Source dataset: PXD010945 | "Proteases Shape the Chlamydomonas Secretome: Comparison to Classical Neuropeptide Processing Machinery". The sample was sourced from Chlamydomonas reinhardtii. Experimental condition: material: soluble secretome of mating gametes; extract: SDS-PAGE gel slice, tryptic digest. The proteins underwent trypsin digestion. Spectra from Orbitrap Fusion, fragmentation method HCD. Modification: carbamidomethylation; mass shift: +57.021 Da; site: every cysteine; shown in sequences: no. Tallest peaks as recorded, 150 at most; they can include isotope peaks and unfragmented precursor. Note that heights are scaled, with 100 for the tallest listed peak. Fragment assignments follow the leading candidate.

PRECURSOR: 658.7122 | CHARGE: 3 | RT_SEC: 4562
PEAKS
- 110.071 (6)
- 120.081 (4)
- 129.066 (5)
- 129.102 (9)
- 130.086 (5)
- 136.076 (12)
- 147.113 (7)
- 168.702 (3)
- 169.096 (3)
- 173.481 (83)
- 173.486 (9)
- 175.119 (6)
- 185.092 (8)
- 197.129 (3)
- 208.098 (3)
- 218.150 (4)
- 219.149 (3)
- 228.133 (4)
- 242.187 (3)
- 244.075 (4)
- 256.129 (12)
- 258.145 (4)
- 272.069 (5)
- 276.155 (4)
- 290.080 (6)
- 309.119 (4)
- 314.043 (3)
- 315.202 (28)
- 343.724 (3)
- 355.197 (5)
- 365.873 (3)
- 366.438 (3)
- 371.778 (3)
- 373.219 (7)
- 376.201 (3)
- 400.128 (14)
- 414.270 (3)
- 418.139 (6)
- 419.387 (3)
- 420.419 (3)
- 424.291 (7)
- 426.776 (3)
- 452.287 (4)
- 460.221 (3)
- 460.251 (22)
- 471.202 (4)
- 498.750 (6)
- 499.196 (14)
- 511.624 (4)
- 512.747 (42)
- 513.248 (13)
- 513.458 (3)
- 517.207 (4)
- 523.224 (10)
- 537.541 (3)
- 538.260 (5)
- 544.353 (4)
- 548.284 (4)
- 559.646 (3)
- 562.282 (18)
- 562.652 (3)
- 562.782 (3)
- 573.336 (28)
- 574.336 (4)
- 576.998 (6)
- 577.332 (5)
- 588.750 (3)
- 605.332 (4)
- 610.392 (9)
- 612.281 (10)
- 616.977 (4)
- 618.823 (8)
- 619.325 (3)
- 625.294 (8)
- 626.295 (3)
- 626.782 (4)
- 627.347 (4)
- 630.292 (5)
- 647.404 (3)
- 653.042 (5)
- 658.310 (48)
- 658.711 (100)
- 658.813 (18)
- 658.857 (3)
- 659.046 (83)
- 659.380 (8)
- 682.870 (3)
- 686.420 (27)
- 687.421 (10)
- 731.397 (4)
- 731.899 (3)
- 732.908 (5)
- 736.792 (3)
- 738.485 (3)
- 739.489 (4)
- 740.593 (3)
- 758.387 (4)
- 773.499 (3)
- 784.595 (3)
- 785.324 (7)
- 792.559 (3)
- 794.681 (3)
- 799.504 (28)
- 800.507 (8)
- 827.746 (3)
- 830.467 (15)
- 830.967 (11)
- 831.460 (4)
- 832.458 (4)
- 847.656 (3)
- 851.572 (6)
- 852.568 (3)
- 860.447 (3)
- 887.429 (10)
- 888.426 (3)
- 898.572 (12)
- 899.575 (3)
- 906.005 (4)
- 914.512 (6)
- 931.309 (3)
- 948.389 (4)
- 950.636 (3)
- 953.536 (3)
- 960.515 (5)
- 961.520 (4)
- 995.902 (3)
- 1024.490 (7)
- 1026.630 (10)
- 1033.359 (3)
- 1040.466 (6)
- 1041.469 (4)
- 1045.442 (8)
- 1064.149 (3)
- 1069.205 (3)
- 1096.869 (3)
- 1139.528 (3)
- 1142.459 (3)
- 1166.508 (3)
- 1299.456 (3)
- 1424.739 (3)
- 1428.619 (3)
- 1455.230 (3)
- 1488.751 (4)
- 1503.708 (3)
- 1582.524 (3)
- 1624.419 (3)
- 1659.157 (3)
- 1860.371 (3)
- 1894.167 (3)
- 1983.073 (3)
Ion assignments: y1 (147.11), y2 (218.15), y3 (315.20), y4 (414.27), y6 (610.39), y7 (738.49), y8 (851.57), y9 (950.64), y10^2 (544.35), b5 (627.35), b6 (758.39), b7 (887.43), b8 (1024.49), b8^2 (512.75), b9^2 (562.28), b10^2 (618.82), b11^2 (682.87), b12^2 (731.40), b14^2 (830.47), b16^2 (914.51), y1-H2O (129.10), y1-NH3 (130.09), b16-NH3^2 (906.01), precursor-NH3^3 (653.04), precursor^3 (658.71), int. KPVV (424.29), H immonium (110.07), b8^2 13C (513.25), b9^2 13C (562.78), b10^2 13C (619.33), precursor^3 13C (659.05), precursor^3 13C2 (659.38), b12^2 13C (731.90), b14^2 13C (830.97), y8 13C (852.57), b7 13C (888.43)
Proposed sequence: IREDLMEHVIKPVVPAK [99%]
Calculated monoisotopic mass: 1973.1132 Da; Error: +0.8 ppm; Backbone bonds with an ion: 12 of 16; Protein match: S-adenosylmethionine synthase (METM, A8HYU5); Taxon: Chlamydomonas reinhardtii